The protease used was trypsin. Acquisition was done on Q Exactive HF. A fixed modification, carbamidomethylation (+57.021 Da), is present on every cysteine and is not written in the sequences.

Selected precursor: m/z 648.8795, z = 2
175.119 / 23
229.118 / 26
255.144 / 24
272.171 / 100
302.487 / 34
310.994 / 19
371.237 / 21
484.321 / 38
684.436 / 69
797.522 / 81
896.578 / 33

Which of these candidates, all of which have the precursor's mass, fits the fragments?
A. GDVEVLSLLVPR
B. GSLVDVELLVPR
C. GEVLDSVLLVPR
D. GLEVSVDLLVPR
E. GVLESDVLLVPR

Which one? A, GDVEVLSLLVPR.

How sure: firm, 99%
Interpreted peaks:
mz,ion
175.119,y1
229.118,int(VE)
255.144,y2-17
272.171,y2
371.237,y3
484.321,y4
684.436,y6
797.522,y7
896.578,y8